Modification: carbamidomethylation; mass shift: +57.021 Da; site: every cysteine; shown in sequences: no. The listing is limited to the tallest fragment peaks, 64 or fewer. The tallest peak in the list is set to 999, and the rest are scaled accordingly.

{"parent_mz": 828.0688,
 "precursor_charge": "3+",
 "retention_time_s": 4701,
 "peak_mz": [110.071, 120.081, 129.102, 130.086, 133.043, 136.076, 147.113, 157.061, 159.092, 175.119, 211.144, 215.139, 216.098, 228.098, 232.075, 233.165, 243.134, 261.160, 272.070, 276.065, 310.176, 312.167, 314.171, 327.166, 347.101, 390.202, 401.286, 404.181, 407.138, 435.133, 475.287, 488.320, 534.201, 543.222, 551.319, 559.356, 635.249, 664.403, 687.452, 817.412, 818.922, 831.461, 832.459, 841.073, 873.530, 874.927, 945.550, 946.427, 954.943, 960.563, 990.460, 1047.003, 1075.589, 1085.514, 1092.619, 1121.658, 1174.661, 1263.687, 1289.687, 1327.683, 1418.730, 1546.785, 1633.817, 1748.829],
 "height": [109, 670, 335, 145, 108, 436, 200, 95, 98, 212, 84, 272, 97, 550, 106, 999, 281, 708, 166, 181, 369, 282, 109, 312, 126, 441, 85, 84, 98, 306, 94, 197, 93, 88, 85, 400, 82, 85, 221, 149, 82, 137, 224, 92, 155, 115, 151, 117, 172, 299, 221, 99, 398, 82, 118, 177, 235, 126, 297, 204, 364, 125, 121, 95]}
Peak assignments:
- immonium F, 120.081
- immonium C(cam), 133.043
- immonium W, 159.092
- y1, 175.119
- internal-LE-CO, 215.139
- internal-SQ, 216.098
- internal-AC, 232.075
- a2, 233.165
- internal-LE, 243.134
- b2, 261.160
- internal-CD, 276.065
- internal-ELA, 314.171
- internal-ACD, 347.101
- b3, 390.202
- y3, 401.286
- y4, 488.320
- y5, 559.356
- y6, 687.452
- y14++, 817.412
- y7, 873.530
- y15++, 874.927
- y16-NH3++, 946.427
- y16++, 954.943
- y8, 960.563
- y17++, 990.460
- y18++, 1047.003
- y9, 1075.589
- y10, 1174.661
- y11, 1289.687
- y12, 1418.730
- y13, 1546.785
- y14, 1633.817
- y15, 1748.829
First choice: FLELACDSQEDVDSWKASLLR (99%)
Molecular formula: C108H168N28O37S; Precursor error: -0.0 ppm; Protein: Dynamin-3 (DNM3, Q9UQ16); Position in protein: 608-628; Protein's organism: Homo sapiens; Neutral mass: 2481.185 Da; Order not fixed by the main ion series: F1-L2

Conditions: Sample species: Homo sapiens. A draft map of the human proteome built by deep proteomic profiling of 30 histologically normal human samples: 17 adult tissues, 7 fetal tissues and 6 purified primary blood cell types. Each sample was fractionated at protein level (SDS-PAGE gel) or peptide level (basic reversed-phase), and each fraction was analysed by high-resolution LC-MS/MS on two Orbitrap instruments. Recorded for this sample: clinical group: histologically normal; time: adult; material: frontal cortex; extract: basic reversed-phase peptide fractionation; method: basic reversed-phase fractionation, LTQ Orbitrap Elite; fraction: 04. Proteolysis: trypsin. Fragmented using HCD.